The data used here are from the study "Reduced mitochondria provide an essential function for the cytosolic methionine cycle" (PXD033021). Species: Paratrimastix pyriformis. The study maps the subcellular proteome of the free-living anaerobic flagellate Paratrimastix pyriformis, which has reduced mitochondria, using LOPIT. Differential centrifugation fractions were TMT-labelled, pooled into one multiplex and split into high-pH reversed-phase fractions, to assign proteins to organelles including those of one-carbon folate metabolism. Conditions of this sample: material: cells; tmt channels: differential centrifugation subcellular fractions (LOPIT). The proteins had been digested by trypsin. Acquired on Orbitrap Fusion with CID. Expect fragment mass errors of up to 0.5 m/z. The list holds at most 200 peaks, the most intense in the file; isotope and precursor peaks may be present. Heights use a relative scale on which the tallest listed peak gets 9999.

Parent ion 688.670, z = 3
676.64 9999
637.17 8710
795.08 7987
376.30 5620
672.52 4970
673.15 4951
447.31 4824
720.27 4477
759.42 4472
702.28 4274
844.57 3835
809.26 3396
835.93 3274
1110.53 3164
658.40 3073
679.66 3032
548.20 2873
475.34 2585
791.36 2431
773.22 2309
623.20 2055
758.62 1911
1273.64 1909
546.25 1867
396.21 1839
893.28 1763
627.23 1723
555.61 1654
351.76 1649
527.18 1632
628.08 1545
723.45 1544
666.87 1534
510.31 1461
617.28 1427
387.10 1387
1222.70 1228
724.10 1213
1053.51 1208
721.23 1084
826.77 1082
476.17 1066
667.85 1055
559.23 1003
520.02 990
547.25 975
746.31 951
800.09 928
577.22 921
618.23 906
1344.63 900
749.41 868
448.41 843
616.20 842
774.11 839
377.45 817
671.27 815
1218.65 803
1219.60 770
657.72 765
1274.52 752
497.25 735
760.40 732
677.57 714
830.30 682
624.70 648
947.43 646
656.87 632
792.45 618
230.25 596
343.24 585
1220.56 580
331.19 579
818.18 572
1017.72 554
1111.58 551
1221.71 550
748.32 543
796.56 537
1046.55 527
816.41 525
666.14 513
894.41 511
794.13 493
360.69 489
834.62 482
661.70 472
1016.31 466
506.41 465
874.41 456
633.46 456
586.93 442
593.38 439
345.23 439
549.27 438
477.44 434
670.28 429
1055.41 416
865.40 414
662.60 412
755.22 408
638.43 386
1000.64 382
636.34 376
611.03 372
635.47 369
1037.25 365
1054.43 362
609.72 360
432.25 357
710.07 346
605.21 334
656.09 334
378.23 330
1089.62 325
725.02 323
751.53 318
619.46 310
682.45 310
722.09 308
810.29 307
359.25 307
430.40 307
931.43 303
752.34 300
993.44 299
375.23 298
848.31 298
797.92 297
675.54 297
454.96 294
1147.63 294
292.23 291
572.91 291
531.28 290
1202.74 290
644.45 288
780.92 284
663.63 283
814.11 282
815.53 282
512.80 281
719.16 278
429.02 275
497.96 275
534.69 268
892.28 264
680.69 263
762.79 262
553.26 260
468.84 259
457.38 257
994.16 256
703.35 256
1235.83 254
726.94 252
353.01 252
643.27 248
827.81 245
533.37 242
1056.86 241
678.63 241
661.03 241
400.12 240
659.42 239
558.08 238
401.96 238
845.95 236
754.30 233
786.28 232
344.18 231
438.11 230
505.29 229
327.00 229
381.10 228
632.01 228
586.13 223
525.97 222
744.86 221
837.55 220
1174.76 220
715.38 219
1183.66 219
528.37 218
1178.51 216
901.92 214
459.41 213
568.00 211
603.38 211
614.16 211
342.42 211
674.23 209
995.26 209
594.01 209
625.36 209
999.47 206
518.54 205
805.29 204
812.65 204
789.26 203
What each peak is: y1 +K(tmt) (376.30); y2 +A (447.31); y3 +T (548.20); y5 +N(deam)G (720.27); y6 +A (791.36); y6++ (396.21); b1 +(tmt)-I (343.24); b2 +N (457.38); b3 +C(cam) (617.28); b4 +E (746.31); b5 +F (893.28); b6 +C(cam) (1053.51); b7 +G (1110.53); b7++ (555.61); b8 +Y (1273.64); b8++ (637.17); b9 +A (1344.63); b9++ (672.52); b12++ +N(deam)GT (809.26); b13++ +A (844.57); b13-H2O++ (835.93); y1 M+1 (377.45); y2 M+1 (448.41); y3 M+1 (549.27); y5 M+1 (721.23); y6 M+1 (792.45); b5 M+1 (894.41); b6 M+1 (1054.43); b7 M+1 (1111.58); b8 M+1 (1274.52)
Interpretation: (tmt)-INC(cam)EFC(cam)GYAN(deam)GTAK(tmt) 95%
Monoisotopic mass: 2062.9858 Da; Matched intensity: 35%; Backbone bonds with an ion: 12 of 13; From protein: Uncharacterized protein (PAPYR_7464, A0ABQ8UD36); Precursor neutral mass: 2062.988 Da; Residues the ladder does not order: N10-G11